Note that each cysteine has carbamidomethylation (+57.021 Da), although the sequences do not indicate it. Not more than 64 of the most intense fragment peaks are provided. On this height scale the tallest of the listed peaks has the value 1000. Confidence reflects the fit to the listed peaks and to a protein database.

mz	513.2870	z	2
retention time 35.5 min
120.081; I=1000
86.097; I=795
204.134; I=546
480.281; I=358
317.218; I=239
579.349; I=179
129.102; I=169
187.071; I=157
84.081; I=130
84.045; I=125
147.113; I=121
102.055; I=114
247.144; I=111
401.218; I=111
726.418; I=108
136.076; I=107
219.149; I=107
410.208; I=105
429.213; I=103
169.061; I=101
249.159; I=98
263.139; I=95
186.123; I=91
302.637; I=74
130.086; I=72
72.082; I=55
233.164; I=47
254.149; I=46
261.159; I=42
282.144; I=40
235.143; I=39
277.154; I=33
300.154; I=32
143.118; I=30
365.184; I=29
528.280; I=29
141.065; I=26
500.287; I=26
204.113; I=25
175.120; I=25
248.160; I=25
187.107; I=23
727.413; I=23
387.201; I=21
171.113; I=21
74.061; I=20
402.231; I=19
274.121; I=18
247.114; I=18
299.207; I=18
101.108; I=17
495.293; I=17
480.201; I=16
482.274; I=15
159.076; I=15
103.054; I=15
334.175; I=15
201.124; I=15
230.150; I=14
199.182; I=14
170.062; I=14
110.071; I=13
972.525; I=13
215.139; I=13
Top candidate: EGLFVYIGK (prob. 99%)
Formula: C50H76N10O13
Calculated monoisotopic mass: 1024.5593 Da
Precursor error: +0.1 ppm
Bonds covered: 7 of 8
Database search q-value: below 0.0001
Order not shown by the fragments: E1-G2
Explained peaks: 72.082 (imm(V)), 84.045 (imm(E-H2O)), 84.081 (imm(K-NH3)), 86.097 (imm(L/I)), 101.108 (imm(K)), 102.055 (a1), 120.081 (imm(F)), 129.102 (y1-H2O), 130.086 (y1-NH3), 136.076 (imm(Y)), 143.118 (int. GL-CO), 147.113 (y1), 159.076 (a2), 169.061 (b2-H2O), 170.062 (b2-H2O isotope), 171.113 (int. GL), 186.123 (y2-H2O), 187.071 (b2), 187.107 (y2-NH3), 204.134 (y2), 219.149 (int. FV-CO), 233.164 (int. LF-CO), 235.143 (int. VY-CO), 247.144 (int. FV), 249.159 (int. YI-CO), 261.159 (int. LF), 263.139 (int. VY), 277.154 (int. YI), 282.144 (b3-H2O), 299.207 (y3-H2O), 300.154 (b3), 317.218 (y3), 334.175 (int. YIG), 410.208 (int. FVY), 429.213 (b4-H2O), 480.281 (y4), 528.280 (b5-H2O), 579.349 (y5), 726.418 (y6)

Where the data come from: The specimen is from Echinococcus multilocularis. Recorded for this sample: material: metacestode vesicle tissue; method: nanoLC C18, Q Exactive, data-dependent label-free. Digestion of the proteins employed trypsin. Fragmented by HCD.